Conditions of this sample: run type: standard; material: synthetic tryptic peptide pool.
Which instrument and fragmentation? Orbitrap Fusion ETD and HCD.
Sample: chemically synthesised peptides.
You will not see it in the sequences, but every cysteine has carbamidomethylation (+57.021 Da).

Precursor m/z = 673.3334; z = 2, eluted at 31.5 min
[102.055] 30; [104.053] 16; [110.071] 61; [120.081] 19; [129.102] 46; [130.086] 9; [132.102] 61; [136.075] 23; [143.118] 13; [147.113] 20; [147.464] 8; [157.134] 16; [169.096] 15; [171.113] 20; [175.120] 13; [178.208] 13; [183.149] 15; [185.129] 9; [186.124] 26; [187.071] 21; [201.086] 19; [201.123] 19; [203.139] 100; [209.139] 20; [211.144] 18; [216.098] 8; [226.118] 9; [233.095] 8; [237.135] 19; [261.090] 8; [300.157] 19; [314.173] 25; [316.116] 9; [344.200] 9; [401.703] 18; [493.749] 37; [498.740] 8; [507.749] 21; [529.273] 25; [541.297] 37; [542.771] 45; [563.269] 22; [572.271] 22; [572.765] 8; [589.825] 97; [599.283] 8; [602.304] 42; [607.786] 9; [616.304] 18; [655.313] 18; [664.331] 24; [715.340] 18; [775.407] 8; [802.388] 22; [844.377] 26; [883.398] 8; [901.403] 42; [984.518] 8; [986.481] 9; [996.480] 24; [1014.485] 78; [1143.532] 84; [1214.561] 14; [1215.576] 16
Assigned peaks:
| m/z | ion |
|---|---|
| 132.102 | y(1) +L |
| 203.139 | y(2) +A |
| 186.124 | b(2) +GK |
| 529.273 | b(6) |
| 715.340 | b(8) +GE |
| 844.377 | b(9) +E |
| 901.403 | b(10) +G |
| 1014.485 | b(11) +L |
| 507.749 | b(11)++ |
| 1143.532 | b(12) +E |
| 572.271 | b(12)++ |
| 1214.561 | b(13) +A |
| 607.786 | b(13)++ |
| 185.129 | y(2)-H2O |
| 314.173 | y(3)-H2O |
| 169.096 | b(2)-NH3 |
| 226.118 | b(3)-NH3 |
| 883.398 | b(10)-H2O |
| 996.480 | b(11)-H2O |
| 498.740 | b(11)-H2O++ |
| 563.269 | b(12)-H2O++ |
| 986.481 | a(11) |
| 664.331 | p-H2O++ |
| 143.118 | GL-CO internal |
| 171.113 | GL internal |
| 187.071 | GE internal |
| 201.086 | EA internal |
| 216.098 | SQ internal |
| 300.157 | EGL internal |
| 316.116 | GEE internal |
| 102.055 | immonium E |
| 572.765 | b(12)++ isotope |
| 1215.576 | b(13) isotope |
Sequence: GKGASQGEEGLEAL
How sure: 99%
Mass error: +0.1 ppm | Intensity explained: 54% | Backbone bonds with an ion: 8 of 13 | Order taken from the database: G1-K2, G3-Q6, G7-E8